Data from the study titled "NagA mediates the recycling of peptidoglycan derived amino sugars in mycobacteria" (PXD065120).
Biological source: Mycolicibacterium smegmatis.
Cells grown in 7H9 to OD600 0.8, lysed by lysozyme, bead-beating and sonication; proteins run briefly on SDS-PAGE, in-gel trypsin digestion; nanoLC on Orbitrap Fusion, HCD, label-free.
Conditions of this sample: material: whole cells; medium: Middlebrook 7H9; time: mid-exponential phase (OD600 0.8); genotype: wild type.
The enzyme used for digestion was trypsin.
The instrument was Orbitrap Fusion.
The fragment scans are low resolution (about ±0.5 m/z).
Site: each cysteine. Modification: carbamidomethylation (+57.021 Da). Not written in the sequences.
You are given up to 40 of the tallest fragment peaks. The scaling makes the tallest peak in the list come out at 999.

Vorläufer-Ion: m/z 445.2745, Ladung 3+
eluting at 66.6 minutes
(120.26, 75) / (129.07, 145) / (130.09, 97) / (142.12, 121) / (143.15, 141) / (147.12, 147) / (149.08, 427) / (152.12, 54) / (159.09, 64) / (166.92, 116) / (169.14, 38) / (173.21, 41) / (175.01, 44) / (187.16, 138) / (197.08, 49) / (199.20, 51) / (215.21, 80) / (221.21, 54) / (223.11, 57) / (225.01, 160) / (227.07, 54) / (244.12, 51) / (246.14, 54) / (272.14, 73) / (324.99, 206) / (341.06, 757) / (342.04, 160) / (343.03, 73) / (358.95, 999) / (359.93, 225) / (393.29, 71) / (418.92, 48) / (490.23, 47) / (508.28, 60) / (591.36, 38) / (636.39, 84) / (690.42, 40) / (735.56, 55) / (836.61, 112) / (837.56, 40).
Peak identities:
147.12	y(1)
393.29	y(3)
508.28	y(4)
636.39	y(5)
735.56	y(6)
836.61	y(7)
418.92	y(7) 2+
215.21	b(2)
272.14	b(3)
129.07	y(1)-H2O
490.23	y(4)-H2O
341.06	b(7)-H2O 2+
187.16	a(2)
244.12	a(3)
120.26	imm(F)
837.56	y(7) M+1
Peptide call: LTGLITVKDFVK, 99%
Modified residues: none
Elemental formula: C63H108N14O17
Mass error: -0.0 ppm
Bond coverage: 8 of 11
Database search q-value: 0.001
From protein: Inosine-5'-monophosphate dehydrogenase (guaB, I7G4D6)
Species: Mycolicibacterium smegmatis
Order not shown by the fragments: L1-T2, F10-V11